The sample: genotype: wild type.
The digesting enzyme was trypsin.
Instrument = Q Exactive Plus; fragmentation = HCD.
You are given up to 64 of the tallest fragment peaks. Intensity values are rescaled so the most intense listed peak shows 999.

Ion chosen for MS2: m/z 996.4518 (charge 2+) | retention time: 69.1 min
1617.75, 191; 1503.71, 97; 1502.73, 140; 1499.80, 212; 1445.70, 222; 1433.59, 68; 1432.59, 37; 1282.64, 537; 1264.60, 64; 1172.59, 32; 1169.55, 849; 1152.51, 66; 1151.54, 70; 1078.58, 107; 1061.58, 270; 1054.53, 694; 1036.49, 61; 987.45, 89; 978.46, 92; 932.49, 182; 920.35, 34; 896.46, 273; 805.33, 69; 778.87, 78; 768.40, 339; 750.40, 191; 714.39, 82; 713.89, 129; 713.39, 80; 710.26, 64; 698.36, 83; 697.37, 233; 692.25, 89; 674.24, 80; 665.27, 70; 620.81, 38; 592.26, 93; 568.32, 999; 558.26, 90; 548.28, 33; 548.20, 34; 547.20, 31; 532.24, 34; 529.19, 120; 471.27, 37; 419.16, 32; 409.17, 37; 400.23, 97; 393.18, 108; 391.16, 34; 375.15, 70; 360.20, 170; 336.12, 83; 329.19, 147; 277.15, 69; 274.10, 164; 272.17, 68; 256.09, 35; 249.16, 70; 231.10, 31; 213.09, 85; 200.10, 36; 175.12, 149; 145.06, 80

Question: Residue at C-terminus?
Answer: Residue: arginine (R).

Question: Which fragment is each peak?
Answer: 175.12 y1 | 272.17 y2 | 329.19 y3 | 400.23 y4 | 471.27 y5 | 568.32 y6 | 697.37 y7 | 768.40 y8 | 896.46 y9 | 1054.53 y11 | 1169.55 y12 | 1282.64 y13 | 1445.70 y14 | 1502.73 y15 | 1617.75 y16 | 145.06 b2 | 274.10 b3 | 375.15 b4 | 547.20 b6 | 710.26 b7 | 1151.54 y12-18 | 1152.51 y12-17 | 256.09 b3-18 | 529.19 b6-18 | 692.25 b7-18 | 805.33 b8-18 | 920.35 b9-18 | 987.45 precursor-18^2 | 200.10 internal-QA | 213.09 internal-ET-18 | 231.10 internal-ET | 249.16 internal-YL-28 | 277.15 internal-YL | 336.12 internal-N(+0.98)GY

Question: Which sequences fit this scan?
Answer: SGETN(+0.98)GYLDGTQAEPAAGPR
Est. probability: 98%
Not ruled out: none

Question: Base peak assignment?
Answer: The peak at m/z 568.32 is the ion y6, which here means the last 6 residues (PAAGPR), charge 1+.

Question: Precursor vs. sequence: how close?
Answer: The deviation from the calculated m/z of 996.4507 is +1.1 ppm.

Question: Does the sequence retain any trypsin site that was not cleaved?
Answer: There are none.

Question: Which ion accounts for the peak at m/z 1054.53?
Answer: At m/z 1054.53: y11, corresponding to the last 11 residues (GTQAEPAAGPR), charge 1+.